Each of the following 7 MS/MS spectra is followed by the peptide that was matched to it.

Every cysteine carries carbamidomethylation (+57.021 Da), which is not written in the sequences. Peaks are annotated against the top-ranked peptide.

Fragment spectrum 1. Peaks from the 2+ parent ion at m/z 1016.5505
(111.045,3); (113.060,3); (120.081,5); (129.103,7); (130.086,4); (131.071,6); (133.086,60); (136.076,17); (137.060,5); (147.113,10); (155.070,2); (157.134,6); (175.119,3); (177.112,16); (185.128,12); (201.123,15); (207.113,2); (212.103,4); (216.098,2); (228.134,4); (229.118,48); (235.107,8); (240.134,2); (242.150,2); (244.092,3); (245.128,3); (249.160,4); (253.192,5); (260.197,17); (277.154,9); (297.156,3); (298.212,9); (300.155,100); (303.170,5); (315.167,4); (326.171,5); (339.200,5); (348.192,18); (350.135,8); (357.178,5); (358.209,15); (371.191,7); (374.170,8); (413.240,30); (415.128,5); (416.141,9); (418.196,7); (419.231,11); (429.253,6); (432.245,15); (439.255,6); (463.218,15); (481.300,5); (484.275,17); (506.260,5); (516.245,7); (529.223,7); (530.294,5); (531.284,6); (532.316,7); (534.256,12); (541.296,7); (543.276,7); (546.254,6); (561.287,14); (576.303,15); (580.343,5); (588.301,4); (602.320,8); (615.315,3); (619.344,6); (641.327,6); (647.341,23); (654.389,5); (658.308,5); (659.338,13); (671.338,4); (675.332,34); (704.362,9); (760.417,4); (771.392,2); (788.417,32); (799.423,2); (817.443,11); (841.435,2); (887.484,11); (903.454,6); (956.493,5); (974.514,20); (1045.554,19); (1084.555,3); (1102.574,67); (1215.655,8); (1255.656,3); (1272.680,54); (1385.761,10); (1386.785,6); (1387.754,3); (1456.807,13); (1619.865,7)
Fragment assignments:
m/z 147.11: y1+
m/z 260.20: y2+
m/z 432.25: y4+
m/z 561.29: y5+
m/z 675.33: y6+
m/z 788.42: y7+
m/z 887.48: y8+
m/z 974.51: y9+
m/z 1045.55: y10+
m/z 1102.57: y11+
m/z 1215.66: y12+
m/z 1272.68: y13+
m/z 1385.76: y14+
m/z 1456.81: y15+
m/z 1619.87: y16+
m/z 229.12: b2+
m/z 300.16: b3+
m/z 413.24: b4+
m/z 576.30: b5+
m/z 647.34: b6+
m/z 760.42: b7+
m/z 817.44: b8+
m/z 129.10: y1-H2O+
m/z 130.09: y1-NH3+
m/z 543.28: y5-H2O+
m/z 658.31: y6-NH3+
m/z 771.39: y7-NH3+
m/z 1084.56: y11-H2O+
m/z 1255.66: y13-NH3+
m/z 201.12: a2+
m/z 619.34: a6+
m/z 157.13: int(LA-CO)
m/z 185.13: int(LA)
m/z 207.11: int(YA-CO)
m/z 216.10: int(GAS)
m/z 228.13: int(LN)
m/z 235.11: int(YA)
m/z 242.15: int(ALG)
m/z 244.09: int(NE)
m/z 249.16: int(LY-CO)
m/z 277.15: int(LY)
m/z 298.21: int(LAL)
m/z 315.17: int(GASV)
m/z 348.19: int(ALY)
m/z 357.18: int(LNE)
m/z 416.14: int(NEGD)
m/z 419.23: int(ALYA)
m/z 136.08: imm. Y
Proposed sequence: DLALYALGIGASVLNEGDLK
Probability: 0.99
Intensity explained: 66%

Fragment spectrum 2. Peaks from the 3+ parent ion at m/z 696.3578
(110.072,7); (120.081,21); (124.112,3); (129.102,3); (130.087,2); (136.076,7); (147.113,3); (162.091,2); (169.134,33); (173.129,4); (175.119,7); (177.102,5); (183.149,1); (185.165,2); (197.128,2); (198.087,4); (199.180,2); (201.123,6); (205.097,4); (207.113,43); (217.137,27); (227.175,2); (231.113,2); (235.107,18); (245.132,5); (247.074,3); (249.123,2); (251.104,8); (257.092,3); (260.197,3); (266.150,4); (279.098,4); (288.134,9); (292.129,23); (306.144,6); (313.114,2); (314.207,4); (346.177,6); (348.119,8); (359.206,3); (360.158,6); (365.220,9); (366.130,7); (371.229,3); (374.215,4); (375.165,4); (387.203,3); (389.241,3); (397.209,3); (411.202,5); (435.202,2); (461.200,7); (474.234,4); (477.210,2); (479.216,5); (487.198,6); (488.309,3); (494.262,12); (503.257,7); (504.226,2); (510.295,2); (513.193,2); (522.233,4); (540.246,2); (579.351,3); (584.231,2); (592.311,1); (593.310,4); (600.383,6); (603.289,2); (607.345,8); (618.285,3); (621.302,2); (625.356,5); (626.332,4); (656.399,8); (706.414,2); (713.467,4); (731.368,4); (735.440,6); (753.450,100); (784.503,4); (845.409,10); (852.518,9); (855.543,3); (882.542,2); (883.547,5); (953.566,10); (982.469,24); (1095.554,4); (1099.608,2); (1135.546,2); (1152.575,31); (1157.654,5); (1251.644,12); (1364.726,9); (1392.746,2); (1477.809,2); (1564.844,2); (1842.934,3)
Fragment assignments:
m/z 175.12: y1+
m/z 374.22: y3+
m/z 503.26: y4+
m/z 618.29: y5+
m/z 731.37: y6+
m/z 845.41: y7+
m/z 982.47: y8+
m/z 1095.55: y9+
m/z 1152.58: y10+
m/z 1251.64: y11+
m/z 1364.73: y12+
m/z 1477.81: y13+
m/z 1564.84: y14+
m/z 1842.93: y16+
m/z 245.13: b2+
m/z 360.16: b3+
m/z 1135.55: y10-NH3+
m/z 217.14: a2+
m/z 314.21: int(SLL)
m/z 348.12: int(DYS-H2O)
m/z 366.13: int(DYS)
m/z 479.22: int(DYSL)
m/z 110.07: imm. H
m/z 136.08: imm. Y
Proposed sequence: IMDYSLLVGIHNLDEAQR
Probability: 0.99
Intensity explained: 28%

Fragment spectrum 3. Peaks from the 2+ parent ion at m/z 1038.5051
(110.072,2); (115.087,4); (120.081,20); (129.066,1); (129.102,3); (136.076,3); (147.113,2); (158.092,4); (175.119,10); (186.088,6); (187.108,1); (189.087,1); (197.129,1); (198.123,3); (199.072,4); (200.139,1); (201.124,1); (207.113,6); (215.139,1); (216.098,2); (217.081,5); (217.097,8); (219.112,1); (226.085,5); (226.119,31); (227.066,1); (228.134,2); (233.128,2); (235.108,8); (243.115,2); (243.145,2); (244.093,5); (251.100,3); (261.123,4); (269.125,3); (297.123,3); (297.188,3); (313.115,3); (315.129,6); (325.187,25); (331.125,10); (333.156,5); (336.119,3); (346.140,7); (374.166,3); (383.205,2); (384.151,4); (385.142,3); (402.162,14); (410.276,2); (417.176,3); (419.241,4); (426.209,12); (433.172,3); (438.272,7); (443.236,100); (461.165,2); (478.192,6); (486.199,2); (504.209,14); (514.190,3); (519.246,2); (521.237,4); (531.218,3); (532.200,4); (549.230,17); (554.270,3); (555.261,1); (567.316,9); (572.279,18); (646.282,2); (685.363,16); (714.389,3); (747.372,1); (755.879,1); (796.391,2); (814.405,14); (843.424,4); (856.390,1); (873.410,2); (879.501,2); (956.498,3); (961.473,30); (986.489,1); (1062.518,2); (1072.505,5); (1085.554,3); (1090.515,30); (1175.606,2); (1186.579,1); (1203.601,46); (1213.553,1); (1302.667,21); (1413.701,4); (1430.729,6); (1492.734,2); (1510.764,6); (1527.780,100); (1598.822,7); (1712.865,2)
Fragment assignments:
m/z 175.12: y1+
m/z 443.24: y4+
m/z 572.28: y5+
m/z 685.36: y6+
m/z 814.41: y7+
m/z 961.47: y8+
m/z 1090.52: y9+
m/z 1203.60: y10+
m/z 1302.67: y11+
m/z 1430.73: y12+
m/z 1527.78: y13+
m/z 1598.82: y14+
m/z 1712.87: y15+
m/z 235.11: b2+
m/z 478.19: b4+
m/z 549.23: b5+
m/z 646.28: b6+
m/z 873.41: b8+
m/z 986.49: b9+
m/z 158.09: y1-NH3+
m/z 426.21: y4-NH3+
m/z 554.27: y5-H2O+
m/z 796.39: y7-H2O+
m/z 1072.51: y9-H2O+
m/z 1186.58: y10-NH3+
m/z 1413.70: y12-NH3+
m/z 1510.76: y13-NH3+
m/z 755.88: y13-NH3++
m/z 217.10: b2-H2O+
m/z 346.14: b3-H2O+
m/z 461.17: b4-NH3+
m/z 531.22: b5-H2O+
m/z 532.20: b5-NH3+
m/z 856.39: b8-NH3+
m/z 207.11: a2+
m/z 521.24: a5+
m/z 186.09: int(NA)
m/z 189.09: int(SE-CO)
m/z 198.12: int(PQ-CO)
m/z 199.07: int(SE-H2O)
m/z 200.14: int(QV-CO)
m/z 216.10: int(EN-CO)
m/z 217.08: int(SE)
m/z 226.12: int(PQ)
m/z 228.13: int(QV)
m/z 244.09: int(EN)
m/z 269.13: int(PGN)
m/z 313.12: int(SEN-H2O)
m/z 315.13: int(ENA)
m/z 325.19: int(PQV)
m/z 331.13: int(SEN)
m/z 402.16: int(SENA)
m/z 438.27: int(PQVL)
m/z 519.25: int(LEFE)
m/z 567.32: int(PQVLE)
m/z 120.08: imm. F
Proposed sequence: FSENAPQVLEFEIEPGNR
Probability: 0.99
Intensity explained: 85%

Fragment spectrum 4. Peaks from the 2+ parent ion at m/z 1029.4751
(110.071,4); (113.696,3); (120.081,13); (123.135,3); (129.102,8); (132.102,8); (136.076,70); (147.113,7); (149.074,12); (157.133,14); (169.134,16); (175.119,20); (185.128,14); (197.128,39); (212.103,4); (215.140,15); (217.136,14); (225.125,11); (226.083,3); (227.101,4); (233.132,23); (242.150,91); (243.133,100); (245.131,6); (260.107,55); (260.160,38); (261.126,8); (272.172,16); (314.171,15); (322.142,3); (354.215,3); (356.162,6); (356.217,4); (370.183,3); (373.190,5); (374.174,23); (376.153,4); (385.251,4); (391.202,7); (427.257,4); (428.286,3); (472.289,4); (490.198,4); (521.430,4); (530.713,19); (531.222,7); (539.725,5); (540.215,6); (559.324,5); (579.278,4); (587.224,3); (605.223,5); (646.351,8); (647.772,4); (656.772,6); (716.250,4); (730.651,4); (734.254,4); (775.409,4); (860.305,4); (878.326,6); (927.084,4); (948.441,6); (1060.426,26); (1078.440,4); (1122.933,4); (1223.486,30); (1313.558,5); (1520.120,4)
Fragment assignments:
m/z 132.10: y1+
m/z 260.16: y2+
m/z 391.20: y3+
m/z 261.13: b2+
m/z 376.15: b3+
m/z 490.20: b4+
m/z 605.22: b5+
m/z 734.25: b6+
m/z 878.33: b8+
m/z 1078.44: b10+
m/z 242.15: y2-H2O+
m/z 243.13: y2-NH3+
m/z 373.19: y3-H2O+
m/z 374.17: y3-NH3+
m/z 197.13: b2-CH4SO+
m/z 587.22: b5-H2O+
m/z 716.25: b6-H2O+
m/z 860.31: b8-H2O+
m/z 1060.43: b10-H2O+
m/z 1223.49: b11-H2O+
m/z 233.13: a2+
m/z 157.13: int(AI-CO)
m/z 185.13: int(AI)
m/z 217.14: int(LM-CO)
m/z 245.13: int(LM)
m/z 260.11: int(MQ)
m/z 314.17: int(AIE)
m/z 322.14: int(SYA)
m/z 356.22: int(IEL)
m/z 427.26: int(AIEL)
m/z 136.08: imm. Y
Proposed sequence: M(+15.99)IDNDEGSLSYAIELMQI
Probability: 0.99
Intensity explained: 71%

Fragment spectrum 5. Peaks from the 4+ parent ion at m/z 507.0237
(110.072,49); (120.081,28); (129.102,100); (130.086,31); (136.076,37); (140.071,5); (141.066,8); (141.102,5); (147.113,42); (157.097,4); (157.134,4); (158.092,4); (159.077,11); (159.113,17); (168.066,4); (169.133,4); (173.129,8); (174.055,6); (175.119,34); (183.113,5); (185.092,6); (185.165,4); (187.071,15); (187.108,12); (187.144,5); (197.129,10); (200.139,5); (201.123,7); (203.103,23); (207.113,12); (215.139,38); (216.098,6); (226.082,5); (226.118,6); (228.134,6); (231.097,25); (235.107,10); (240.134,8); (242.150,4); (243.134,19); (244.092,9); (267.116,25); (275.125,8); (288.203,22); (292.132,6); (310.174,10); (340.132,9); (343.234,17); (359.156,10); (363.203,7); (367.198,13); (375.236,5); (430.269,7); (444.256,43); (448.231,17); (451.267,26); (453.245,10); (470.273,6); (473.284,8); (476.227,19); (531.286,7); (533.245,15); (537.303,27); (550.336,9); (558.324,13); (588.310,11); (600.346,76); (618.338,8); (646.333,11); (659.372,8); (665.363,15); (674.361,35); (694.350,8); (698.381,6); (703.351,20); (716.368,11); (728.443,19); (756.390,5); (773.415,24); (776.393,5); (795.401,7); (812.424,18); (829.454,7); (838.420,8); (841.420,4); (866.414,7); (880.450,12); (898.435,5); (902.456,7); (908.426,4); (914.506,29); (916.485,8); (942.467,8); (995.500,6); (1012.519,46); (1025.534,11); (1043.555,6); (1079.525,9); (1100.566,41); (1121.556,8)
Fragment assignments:
m/z 175.12: y1+
m/z 375.24: y3+
m/z 600.35: y5+
m/z 728.44: y6+
m/z 914.51: y8+
m/z 1043.56: y9+
m/z 1100.57: y10+
m/z 470.27: b4+
m/z 698.38: b6+
m/z 812.42: b7+
m/z 158.09: y1-NH3+
m/z 1025.53: y9-H2O+
m/z 453.25: b4-NH3+
m/z 795.40: b7-NH3+
Proposed sequence: KLNNLDNLGEGEKPQLSR
Probability: 0.99
Intensity explained: 18%

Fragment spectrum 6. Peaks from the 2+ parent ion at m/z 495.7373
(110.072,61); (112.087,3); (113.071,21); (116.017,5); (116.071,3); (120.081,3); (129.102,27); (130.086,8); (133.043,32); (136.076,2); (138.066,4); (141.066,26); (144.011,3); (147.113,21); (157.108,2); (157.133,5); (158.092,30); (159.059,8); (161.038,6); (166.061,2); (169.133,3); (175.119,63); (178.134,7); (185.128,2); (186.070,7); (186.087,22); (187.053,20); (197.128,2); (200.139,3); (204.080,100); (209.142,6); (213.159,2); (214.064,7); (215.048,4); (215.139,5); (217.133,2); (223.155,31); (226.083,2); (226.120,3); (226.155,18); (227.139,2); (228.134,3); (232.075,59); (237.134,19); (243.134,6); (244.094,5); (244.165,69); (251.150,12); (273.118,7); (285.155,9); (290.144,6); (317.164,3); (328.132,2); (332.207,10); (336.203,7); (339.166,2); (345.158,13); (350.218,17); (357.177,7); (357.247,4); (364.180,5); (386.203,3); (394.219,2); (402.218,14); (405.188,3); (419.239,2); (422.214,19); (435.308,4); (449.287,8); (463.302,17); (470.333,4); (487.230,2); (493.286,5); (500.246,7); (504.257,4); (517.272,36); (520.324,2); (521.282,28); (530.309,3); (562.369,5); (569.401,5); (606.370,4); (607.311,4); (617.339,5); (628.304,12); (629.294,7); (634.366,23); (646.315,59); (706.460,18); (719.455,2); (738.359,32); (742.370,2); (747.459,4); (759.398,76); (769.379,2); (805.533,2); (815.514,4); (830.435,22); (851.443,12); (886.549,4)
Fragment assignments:
m/z 175.12: y1+
m/z 290.14: y2+
m/z 517.27: y4+
m/z 646.32: y5+
m/z 759.40: y6+
m/z 830.44: y7+
m/z 232.08: b2+
m/z 345.16: b3+
m/z 157.11: y1-H2O+
m/z 158.09: y1-NH3+
m/z 273.12: y2-NH3+
m/z 386.20: y3-NH3+
m/z 500.25: y4-NH3+
m/z 628.30: y5-H2O+
m/z 629.29: y5-NH3+
m/z 742.37: y6-NH3+
m/z 214.06: b2-H2O+
m/z 133.04: a1+
m/z 204.08: a2+
m/z 317.16: a3+
m/z 157.13: int(AI-CO)
m/z 185.13: int(AI)
m/z 200.14: int(NL-CO)
m/z 215.14: int(IE-CO)
m/z 226.08: int(EN-H2O)
m/z 228.13: int(NL)
m/z 243.13: int(IE)
m/z 244.09: int(EN)
m/z 339.17: int(IEN-H2O)
m/z 357.18: int(IEN)
m/z 112.09: imm. R-NH3
Proposed sequence: CAIENLDR
Probability: 0.99
Intensity explained: 45%

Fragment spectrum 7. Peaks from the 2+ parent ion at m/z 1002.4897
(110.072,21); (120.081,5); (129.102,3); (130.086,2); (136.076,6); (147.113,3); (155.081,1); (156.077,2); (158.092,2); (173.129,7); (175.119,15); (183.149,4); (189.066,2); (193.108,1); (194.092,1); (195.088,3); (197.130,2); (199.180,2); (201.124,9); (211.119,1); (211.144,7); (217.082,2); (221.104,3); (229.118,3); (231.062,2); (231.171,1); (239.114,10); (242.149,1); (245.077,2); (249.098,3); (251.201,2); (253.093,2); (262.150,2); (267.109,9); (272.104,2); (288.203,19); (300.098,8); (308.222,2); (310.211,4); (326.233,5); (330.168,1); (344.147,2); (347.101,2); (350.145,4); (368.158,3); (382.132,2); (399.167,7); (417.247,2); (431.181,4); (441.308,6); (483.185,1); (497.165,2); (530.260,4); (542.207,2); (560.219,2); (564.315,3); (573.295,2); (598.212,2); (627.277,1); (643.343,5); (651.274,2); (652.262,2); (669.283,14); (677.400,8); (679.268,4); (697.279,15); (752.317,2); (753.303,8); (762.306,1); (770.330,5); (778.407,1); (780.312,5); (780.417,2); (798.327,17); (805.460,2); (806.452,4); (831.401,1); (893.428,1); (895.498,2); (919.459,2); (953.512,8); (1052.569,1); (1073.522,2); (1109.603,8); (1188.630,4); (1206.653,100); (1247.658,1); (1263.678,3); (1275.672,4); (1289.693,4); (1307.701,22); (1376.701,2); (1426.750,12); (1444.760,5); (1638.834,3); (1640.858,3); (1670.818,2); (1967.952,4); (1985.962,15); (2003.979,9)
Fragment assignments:
m/z 175.12: y1+
m/z 288.20: y2+
m/z 417.25: y3+
m/z 564.32: y4+
m/z 677.40: y5+
m/z 953.51: y7+
m/z 1052.57: y8+
m/z 1109.60: y9+
m/z 1206.65: y10+
m/z 1307.70: y11+
m/z 1444.76: y12+
m/z 201.12: b2+
m/z 431.18: b4+
m/z 560.22: b5+
m/z 697.28: b6+
m/z 798.33: b7+
m/z 158.09: y1-NH3+
m/z 1289.69: y11-H2O+
m/z 1426.75: y12-H2O+
m/z 778.41: y13-H2O++
m/z 1670.82: y14-H2O+
m/z 893.43: y15-H2O++
m/z 542.21: b5-H2O+
m/z 679.27: b6-H2O+
m/z 780.31: b7-H2O+
m/z 173.13: a2+
m/z 669.28: a6+
m/z 770.33: a7+
m/z 2003.98: prec+
m/z 155.08: int(PG)
m/z 211.12: int(HT-CO)
m/z 217.08: int(DE-CO)
m/z 221.10: int(HT-H2O)
m/z 229.12: int(LD)
m/z 231.06: int(DD)
m/z 239.11: int(HT)
m/z 245.08: int(DE)
m/z 249.10: int(EH-H2O)
m/z 267.11: int(EH)
m/z 344.15: int(LDD)
m/z 350.15: int(EHT-H2O)
m/z 368.16: int(EHT)
m/z 483.19: int(DEHT)
m/z 497.17: int(DDEH)
m/z 530.26: int(PGVFE)
m/z 643.34: int(PGVFEI)
m/z 110.07: imm. H
m/z 120.08: imm. F
Proposed sequence: SLDDEHTPGVFEIFEIR
Probability: 0.99
Intensity explained: 71%

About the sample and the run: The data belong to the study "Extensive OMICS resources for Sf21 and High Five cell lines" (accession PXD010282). The study covers Spodoptera frugiperda and Trichoplusia ni. The digest was prepared with trypsin. The software merged each recognised isotope cluster into one peak at charge 1.